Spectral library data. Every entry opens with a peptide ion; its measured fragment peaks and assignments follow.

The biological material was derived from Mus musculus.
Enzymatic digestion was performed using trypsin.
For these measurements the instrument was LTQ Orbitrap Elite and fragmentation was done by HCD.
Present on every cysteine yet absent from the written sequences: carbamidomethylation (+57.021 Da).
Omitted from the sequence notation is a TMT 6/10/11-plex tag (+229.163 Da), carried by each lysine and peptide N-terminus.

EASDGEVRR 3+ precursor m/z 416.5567
102.055 / 4410 "imm. E"
112.087 / 2959 "imm. R-NH3"
115.087 / 1007
116.071 / 726
141.066 / 911 "int AS-H2O"
144.066 / 756
157.108 / 746 "y1-H2O"
158.093 / 1005 "y1-NH3"
159.077 / 1297 "int AS"
170.118 / 633
172.061 / 2251
173.092 / 1925
174.068 / 980
175.119 / 10000 "y1"
187.072 / 1383 "int GE"
188.161 / 727
201.088 / 1864
203.068 / 606 "int SD"
207.137 / 652 "y3-NH3++"
215.648 / 5222 "y3++"
230.171 / 4667 "cleaved tag"
239.151 / 1368
241.640 / 816
248.181 / 921
274.188 / 1276
276.183 / 1010
276.207 / 2189
297.167 / 955
308.681 / 8625 "y5++"
314.194 / 2594 "y2-NH3"
331.219 / 1827 "y2"
359.213 / 5407 "b1"
402.255 / 1495 "a2"
409.711 / 729 "y7++"
413.263 / 4323 "y3-NH3"
430.249 / 4225 "b2"
442.243 / 820 "int GEVR"
445.228 / 2221 "y8++"
460.253 / 1507
489.286 / 898 "a3"
499.271 / 1530 "b3-H2O"
509.749 / 789
517.283 / 2463 "b3"
542.305 / 1101 "y4-NH3"
545.270 / 1145
545.771 / 1253
546.276 / 2524
560.328 / 1009
574.332 / 703
599.326 / 2930 "y5-NH3"
616.355 / 927 "y5"
632.311 / 3670 "b4"
662.322 / 586
673.426 / 1010
674.425 / 1025
689.333 / 1891 "b5"
714.354 / 1432 "y6-NH3"
733.356 / 644
758.390 / 647
790.377 / 1005 "a6"
801.388 / 1593 "y7-NH3"
818.380 / 1310 "b6"
872.423 / 1567 "y8-NH3"
889.452 / 649 "y8"
Match confidence: secure, 99%